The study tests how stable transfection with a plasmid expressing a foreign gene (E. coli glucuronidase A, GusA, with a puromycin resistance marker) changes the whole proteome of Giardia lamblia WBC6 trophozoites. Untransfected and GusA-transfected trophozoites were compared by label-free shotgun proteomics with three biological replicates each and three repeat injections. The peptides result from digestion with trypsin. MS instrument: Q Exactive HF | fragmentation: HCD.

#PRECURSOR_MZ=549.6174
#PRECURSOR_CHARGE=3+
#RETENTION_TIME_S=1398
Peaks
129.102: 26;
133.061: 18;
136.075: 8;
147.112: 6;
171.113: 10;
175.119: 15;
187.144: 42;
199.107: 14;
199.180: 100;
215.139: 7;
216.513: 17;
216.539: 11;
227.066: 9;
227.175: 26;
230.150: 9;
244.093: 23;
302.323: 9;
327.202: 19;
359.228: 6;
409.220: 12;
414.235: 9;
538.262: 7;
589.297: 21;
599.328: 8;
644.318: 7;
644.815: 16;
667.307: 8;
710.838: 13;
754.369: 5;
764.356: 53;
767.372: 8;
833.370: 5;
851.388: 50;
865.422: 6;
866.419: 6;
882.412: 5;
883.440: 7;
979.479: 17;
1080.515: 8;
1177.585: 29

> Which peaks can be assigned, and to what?
175.119: y1 +R | 409.220: y3 +YA | 538.262: y4 +E | 667.307: y5 +E | 764.356: y6 +P | 851.388: y7 +S | 979.479: y8 +K | 1177.585: y10 +PT | 589.297: y10 2+ | 710.838: y12 2+ +DQ | 767.372: y13 2+ +I | 227.175: b2 +LI | 833.370: y7-H2O | 644.318: y11-H2O 2+ | 644.815: y11-NH3 2+ | 199.180: a2 | 171.113: internal PT-CO | 199.107: internal PT | 230.150: internal TK | 244.093: internal DQ | 327.202: internal PTK | 414.235: internal PTKS | 136.075: Y immonium

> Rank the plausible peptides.
LIDQPTKSPEEYAR, 0.99